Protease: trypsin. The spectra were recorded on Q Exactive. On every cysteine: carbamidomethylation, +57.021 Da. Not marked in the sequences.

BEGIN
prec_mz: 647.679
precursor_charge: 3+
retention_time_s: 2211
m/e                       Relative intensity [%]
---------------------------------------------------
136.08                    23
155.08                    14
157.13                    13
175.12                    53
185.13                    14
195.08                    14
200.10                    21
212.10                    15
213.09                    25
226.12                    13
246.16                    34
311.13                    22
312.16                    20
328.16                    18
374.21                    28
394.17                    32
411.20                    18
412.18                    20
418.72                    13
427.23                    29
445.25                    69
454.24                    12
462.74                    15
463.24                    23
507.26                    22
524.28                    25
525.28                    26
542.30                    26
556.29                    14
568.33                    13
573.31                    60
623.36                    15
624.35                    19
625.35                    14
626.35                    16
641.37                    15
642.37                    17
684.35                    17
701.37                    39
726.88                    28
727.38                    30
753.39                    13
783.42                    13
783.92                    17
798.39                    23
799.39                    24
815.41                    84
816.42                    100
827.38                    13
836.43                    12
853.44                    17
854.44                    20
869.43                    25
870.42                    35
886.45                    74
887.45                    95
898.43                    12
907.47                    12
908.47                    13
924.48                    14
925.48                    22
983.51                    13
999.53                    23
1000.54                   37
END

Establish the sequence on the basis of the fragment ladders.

The 3+ precursor at m/z 647.679 corresponds to a neutral mass of 1940.015 Da.

Start at 19.018 (water plus a proton) and follow the y series from the C-terminus:
y1 175.12: +156.10 = R
y2 246.16: +71.04 = A
y3 374.21: +128.05 = Q
y4 445.25: +71.04 = A
y5 573.31: +128.06 = Q
y6 701.37: +128.06 = Q
y7 815.41: +114.04 = N
y8 886.45: +71.04 = A
y9 999.53: +113.08 = L/I
Final y -> MH+: 941.49 = an open gap

Series: b; read from: N-terminus; start: a proton (1.007):
b2 200.10: +199.09 = possibly A + Q (order not shown)
b3 328.16: +128.06 = Q
b5 542.30: +214.14 = possibly L/I + T (order not shown)
b6 641.37: +99.07 = V

Joining the ladders at b 641.37 and y 999.53: 301.13 = an open gap

Combined: {199.09}Q{214.14}V{301.13}LANQQAQAR. These steps give only the mass of each gap. L = Leu or Ile.

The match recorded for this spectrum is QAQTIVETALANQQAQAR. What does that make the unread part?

QA accounts for the 199.09 gap (calc. 199.096).
TI accounts for the 214.14 gap (calc. 214.132).
ETA accounts for the 301.13 gap (calc. 301.127).
Whole peptide: calculated 1940.008 Da, measured 1940.015.

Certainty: near certain, 99%
What each peak is: 157.13 (internal-AL-CO) | 175.12 (y1) | 185.13 (internal-AL) | 200.10 (b2) | 246.16 (y2) | 311.13 (b3-NH3) | 328.16 (b3) | 374.21 (y3) | 411.20 (b4-H2O) | 412.18 (b4-NH3) | 445.25 (y4) | 524.28 (b5-H2O) | 542.30 (b5) | 573.31 (y5) | 623.36 (b6-H2O) | 641.37 (b6) | 684.35 (y6-NH3) | 701.37 (y6) | 798.39 (y7-NH3) | 815.41 (y7) | 853.44 (b8-H2O) | 869.43 (y8-NH3) | 886.45 (y8) | 924.48 (b9-H2O) | 999.53 (y9)